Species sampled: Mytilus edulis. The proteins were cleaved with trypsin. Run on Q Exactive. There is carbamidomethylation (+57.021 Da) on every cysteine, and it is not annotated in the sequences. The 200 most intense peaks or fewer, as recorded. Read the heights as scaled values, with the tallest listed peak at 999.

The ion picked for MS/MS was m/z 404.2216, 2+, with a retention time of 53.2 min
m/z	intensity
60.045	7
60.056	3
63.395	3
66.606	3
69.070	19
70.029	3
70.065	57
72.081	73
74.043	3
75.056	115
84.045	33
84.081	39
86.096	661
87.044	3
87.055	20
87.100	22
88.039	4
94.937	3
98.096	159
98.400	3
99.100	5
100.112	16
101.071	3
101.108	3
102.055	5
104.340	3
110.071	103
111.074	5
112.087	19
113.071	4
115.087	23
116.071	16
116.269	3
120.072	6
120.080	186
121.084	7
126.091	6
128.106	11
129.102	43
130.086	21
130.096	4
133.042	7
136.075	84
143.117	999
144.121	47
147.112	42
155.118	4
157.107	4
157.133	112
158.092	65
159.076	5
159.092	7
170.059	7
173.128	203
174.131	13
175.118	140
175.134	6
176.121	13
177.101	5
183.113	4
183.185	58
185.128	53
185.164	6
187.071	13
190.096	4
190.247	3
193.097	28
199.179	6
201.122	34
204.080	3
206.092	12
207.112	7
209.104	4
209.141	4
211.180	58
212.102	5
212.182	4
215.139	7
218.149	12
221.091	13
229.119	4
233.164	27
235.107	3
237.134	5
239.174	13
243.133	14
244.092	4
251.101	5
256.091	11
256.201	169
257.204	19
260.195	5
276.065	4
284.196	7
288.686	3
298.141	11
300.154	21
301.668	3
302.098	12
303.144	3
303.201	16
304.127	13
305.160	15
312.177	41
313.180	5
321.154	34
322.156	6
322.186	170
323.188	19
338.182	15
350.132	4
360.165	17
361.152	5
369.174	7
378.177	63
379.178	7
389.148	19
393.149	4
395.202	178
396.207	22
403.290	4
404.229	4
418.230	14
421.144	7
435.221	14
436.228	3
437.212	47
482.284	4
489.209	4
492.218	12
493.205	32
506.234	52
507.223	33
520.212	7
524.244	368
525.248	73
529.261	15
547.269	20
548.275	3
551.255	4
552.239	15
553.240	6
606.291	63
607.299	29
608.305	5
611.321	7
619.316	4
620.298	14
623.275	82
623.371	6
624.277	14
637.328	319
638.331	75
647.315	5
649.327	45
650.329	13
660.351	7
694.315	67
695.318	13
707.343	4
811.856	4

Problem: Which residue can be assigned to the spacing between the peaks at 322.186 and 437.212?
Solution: The match is aspartate (D): gap 115.026, residue mass 115.027.

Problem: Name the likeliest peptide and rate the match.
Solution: GILSDFR, almost certain

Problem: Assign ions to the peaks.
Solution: 60.045: immonium S, 86.096: immonium L/I, 87.100: immonium L/I M+1, 88.039: immonium D, 112.087: immonium R-NH3, 120.080: immonium F, 121.084: immonium F M+1, 143.117: a2, 144.121: a2 M+1, 157.107: y1-H2O, 158.092: y1-NH3, 173.128: internal-LS-CO, 174.131: internal-LS-CO M+1, 175.118: y1, 176.121: y1 M+1, 183.113: internal-LS-H2O, 201.122: internal-LS, 256.201: a3, 257.204: a3 M+1, 284.196: b3, 305.160: y2-NH3, 322.186: y2, 323.188: y2 M+1, 350.132: internal-SDF, 437.212: y3, 506.234: y4-H2O, 507.223: y4-NH3, 524.244: y4, 525.248: y4 M+1, 619.316: y5-H2O, 620.298: y5-NH3, 637.328: y5, 638.331: y5 M+1